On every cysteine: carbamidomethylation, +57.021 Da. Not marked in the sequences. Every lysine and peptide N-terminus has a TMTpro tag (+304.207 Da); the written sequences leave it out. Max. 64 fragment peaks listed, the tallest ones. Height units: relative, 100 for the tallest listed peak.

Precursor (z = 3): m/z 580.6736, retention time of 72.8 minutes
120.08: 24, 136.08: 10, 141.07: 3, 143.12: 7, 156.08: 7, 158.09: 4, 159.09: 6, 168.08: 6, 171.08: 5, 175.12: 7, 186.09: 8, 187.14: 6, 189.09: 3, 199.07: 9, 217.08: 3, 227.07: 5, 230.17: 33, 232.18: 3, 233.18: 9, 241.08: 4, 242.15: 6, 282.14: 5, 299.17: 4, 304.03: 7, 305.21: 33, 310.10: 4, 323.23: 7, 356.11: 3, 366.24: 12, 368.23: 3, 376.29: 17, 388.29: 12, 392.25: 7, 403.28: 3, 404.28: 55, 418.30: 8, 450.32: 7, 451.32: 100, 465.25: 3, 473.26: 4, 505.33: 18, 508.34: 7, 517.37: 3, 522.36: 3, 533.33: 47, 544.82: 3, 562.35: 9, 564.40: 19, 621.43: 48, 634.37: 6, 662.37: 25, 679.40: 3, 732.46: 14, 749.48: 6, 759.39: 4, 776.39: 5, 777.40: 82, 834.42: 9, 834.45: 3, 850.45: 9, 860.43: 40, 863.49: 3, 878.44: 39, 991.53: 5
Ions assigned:
- 451.32: y1
- 564.40: y2
- 621.43: y3
- 749.48: y4
- 404.28: b1
- 533.33: b2
- 662.37: b3
- 777.40: b4
- 878.44: b5
- 991.53: b6
- 732.46: y4-NH3
- 759.39: b4-H2O
- 860.43: b5-H2O
- 376.29: a1
- 505.33: a2
- 634.37: a3
- 850.45: a5
- 158.09: internal QG-CO
- 186.09: internal QG
- 189.09: internal DT-CO
- 199.07: internal DT-H2O
- 217.08: internal DT
- 242.15: internal LQ
- 299.17: internal LQG
- 305.21: cleaved tag
Candidates:
#1 VEEDTLQGLK - 99%
Modified residues: only the fixed ones
Molecular formula: C64[13C]14H132N14[15N]4O25
Cleavages seen: 9 of 9
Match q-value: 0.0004
Protein: Very long-chain specific acyl-CoA dehydrogenase, mitochondrial (Acadvl, P45953)
Taxon: Rattus norvegicus
Measured neutral mass: 1738.999 Da
Residues the ladder does not order: none

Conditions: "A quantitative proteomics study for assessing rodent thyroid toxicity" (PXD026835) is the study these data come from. The sample is from Rattus norvegicus. Proteins were cut into peptides with trypsin. Mass spectrometer Q Exactive HF, fragmentation HCD.